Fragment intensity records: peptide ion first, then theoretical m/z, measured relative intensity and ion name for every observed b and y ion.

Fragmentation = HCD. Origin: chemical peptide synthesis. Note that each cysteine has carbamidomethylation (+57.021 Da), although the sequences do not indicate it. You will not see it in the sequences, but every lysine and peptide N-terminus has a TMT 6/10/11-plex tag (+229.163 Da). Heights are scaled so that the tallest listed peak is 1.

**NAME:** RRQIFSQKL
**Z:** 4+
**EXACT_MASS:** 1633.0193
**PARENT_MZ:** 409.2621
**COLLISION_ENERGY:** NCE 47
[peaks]
moz 132.102, I 0.759, ann y1 | moz 181.462, I 0.103, ann b2^3 | moz 193.639, I 0.069, ann b1^2 | moz 224.149, I 0.689, ann b3^3
moz 261.843, I 0.310, ann b4^3 | moz 271.690, I 0.759, ann b2^2 | moz 310.866, I 0.103, ann b5^3 | moz 335.719, I 1.000, ann b3^2
moz 339.877, I 0.034, ann b6^3 | moz 352.729, I 0.138, ann y4^2 | moz 386.271, I 0.379, ann b1 | moz 392.261, I 0.483, ann b4^2
moz 465.795, I 0.276, ann b5^2 | moz 489.360, I 0.862, ann y2 | moz 509.311, I 0.759, ann b6^2 | moz 542.372, I 0.034, ann b2
moz 573.341, I 0.138, ann b7^2 | moz 670.431, I 0.069, ann b3 | moz 704.450, I 0.069, ann y4 | moz 1145.674, I 0.069, ann b7

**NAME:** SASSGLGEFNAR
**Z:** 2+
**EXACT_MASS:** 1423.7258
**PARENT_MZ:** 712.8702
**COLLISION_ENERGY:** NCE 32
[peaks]
moz 175.119, I 0.740, ann y1 | moz 246.156, I 0.200, ann y2 | moz 317.202, I 0.570, ann b1 | moz 360.199, I 0.070, ann y3
moz 388.239, I 0.420, ann b2 | moz 475.271, I 0.320, ann b3 | moz 475.738, I 0.030, ann y9^2 | moz 507.267, I 0.730, ann y4
moz 562.303, I 0.220, ann b4 | moz 619.325, I 0.360, ann b5 | moz 636.310, I 0.050, ann y5 | moz 693.331, I 0.240, ann y6
moz 732.409, I 0.570, ann b6 | moz 789.430, I 0.360, ann b7 | moz 806.416, I 0.080, ann y7 | moz 863.437, I 0.220, ann y8
moz 918.473, I 1.000, ann b8 | moz 950.469, I 0.240, ann y9 | moz 1037.501, I 0.410, ann y10 | moz 1065.541, I 0.220, ann b9
moz 1108.538, I 0.410, ann y11 | moz 1179.584, I 0.240, ann b10 | moz 1250.621, I 0.220, ann b11

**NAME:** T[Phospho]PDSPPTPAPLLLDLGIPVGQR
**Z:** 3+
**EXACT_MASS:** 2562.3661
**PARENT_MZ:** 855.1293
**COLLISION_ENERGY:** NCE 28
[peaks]
moz 175.119, I 0.030, ann y1 | moz 303.178, I 0.050, ann y2 | moz 360.199, I 0.120, ann y3 | moz 411.184, I 0.130, ann b1
moz 556.320, I 1.000, ann y5 | moz 623.264, I 0.140, ann b3 | moz 669.404, I 0.160, ann y6 | moz 695.924, I 0.150, ann y13^2
moz 710.296, I 0.190, ann b4 | moz 726.426, I 0.680, ann y7 | moz 830.493, I 0.050, ann y16^2 | moz 839.510, I 0.240, ann y8
moz 954.537, I 0.320, ann y9 | moz 1005.449, I 0.180, ann b7 | moz 1067.621, I 0.220, ann y10 | moz 1173.539, I 0.350, ann b9
moz 1180.705, I 0.090, ann y11 | moz 1390.842, I 0.090, ann y13

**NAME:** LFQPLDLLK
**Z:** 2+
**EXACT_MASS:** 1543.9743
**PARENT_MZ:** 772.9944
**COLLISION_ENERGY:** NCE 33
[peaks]
moz 343.254, I 0.560, ann b1 | moz 376.276, I 0.420, ann y1 | moz 464.307, I 0.040, ann y6^2 | moz 489.360, I 0.170, ann y2
moz 490.323, I 0.480, ann b2 | moz 602.444, I 0.610, ann y3 | moz 618.381, I 1.000, ann b3 | moz 715.434, I 0.030, ann b4
moz 717.471, I 0.160, ann y4 | moz 828.518, I 0.080, ann b5 | moz 830.555, I 0.050, ann y5 | moz 927.608, I 0.930, ann y6
moz 943.545, I 0.430, ann b6 | moz 1055.666, I 0.130, ann y7 | moz 1056.629, I 0.130, ann b7 | moz 1169.713, I 0.110, ann b8
moz 1202.735, I 0.260, ann y8

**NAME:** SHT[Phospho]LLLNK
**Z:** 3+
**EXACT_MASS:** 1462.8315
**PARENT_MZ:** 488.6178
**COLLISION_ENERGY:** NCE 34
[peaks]
moz 227.634, I 0.040, ann b2^2 | moz 302.205, I 0.040, ann y3^2 | moz 317.202, I 0.040, ann b1 | moz 318.141, I 0.360, ann b3^2
moz 374.683, I 0.320, ann b4^2 | moz 376.276, I 0.420, ann y1 | moz 431.225, I 0.060, ann b5^2 | moz 454.261, I 0.170, ann b2
moz 490.319, I 1.000, ann y2 | moz 603.403, I 0.780, ann y3 | moz 716.487, I 0.230, ann y4 | moz 748.359, I 0.020, ann b4